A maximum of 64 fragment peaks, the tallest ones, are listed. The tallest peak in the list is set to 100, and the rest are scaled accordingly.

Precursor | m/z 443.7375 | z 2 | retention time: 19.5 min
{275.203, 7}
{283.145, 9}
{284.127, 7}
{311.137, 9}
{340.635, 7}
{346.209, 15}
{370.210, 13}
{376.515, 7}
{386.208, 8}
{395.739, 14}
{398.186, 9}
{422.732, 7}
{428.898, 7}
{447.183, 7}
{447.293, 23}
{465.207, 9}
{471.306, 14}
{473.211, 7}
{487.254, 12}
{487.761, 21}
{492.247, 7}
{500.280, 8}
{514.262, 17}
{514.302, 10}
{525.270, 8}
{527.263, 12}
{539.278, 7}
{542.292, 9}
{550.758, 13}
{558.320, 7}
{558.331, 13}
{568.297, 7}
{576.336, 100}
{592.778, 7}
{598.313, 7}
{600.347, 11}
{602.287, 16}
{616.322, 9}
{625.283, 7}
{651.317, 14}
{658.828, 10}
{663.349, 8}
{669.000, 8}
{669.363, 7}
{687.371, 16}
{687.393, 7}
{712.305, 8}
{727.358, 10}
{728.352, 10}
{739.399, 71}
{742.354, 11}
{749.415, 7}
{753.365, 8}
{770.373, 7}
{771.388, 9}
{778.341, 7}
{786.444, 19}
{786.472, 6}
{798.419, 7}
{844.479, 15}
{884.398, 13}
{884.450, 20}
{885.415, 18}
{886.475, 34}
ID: YFETAKK
Estimated confidence: 0.75
Also possible: nothing close
Fragment assignments: 275.203: y2, 283.145: a2, 311.137: b2, 447.293: y4, 558.320: y5-H2O, 576.336: y5

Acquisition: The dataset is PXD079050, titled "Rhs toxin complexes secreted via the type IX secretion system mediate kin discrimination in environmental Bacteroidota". The analysed material came from Chryseobacterium nematophagum. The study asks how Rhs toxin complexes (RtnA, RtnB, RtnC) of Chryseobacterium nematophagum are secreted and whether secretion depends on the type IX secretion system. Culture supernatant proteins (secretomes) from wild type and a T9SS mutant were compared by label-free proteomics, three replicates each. Experimental condition: material: culture supernatant (secreted proteins); time: overnight culture; extract: TCA precipitation. Proteolysis: trypsin. Which instrument? timsTOF HT.